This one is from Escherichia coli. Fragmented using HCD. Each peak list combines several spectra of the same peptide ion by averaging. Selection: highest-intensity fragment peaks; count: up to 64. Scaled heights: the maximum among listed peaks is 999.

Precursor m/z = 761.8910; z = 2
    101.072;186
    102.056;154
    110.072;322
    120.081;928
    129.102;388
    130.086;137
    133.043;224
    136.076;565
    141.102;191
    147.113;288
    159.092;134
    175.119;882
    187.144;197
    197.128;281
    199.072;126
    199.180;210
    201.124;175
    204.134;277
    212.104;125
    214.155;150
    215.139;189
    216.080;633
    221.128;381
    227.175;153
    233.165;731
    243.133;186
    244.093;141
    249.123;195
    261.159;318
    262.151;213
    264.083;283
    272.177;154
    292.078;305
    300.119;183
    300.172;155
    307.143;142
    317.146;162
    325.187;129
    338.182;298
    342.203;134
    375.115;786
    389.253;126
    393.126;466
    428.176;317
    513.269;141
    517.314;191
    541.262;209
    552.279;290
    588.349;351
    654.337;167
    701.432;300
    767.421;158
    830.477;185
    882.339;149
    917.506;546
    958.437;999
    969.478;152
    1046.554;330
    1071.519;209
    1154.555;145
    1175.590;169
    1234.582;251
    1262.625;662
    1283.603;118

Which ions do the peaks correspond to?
[(175.119, "y1"), (389.253, "y3"), (517.314, "y4"), (588.349, "y5"), (701.432, "y6"), (830.477, "y7"), (917.506, "y8"), (1046.554, "y9"), (1175.590, "y10"), (1262.625, "y11"), (261.159, "b2"), (233.165, "a2"), (101.072, "imm Q"), (102.056, "imm E"), (120.081, "imm F")]

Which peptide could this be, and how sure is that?
LFSEESELAQTLR
ID confidence: 99%
Lower-ranked matches: n/a

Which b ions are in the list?
b2.

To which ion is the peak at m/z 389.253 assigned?
Ion y3 is the peak at m/z 389.253: the last 3 residues (TLR), charge 1+.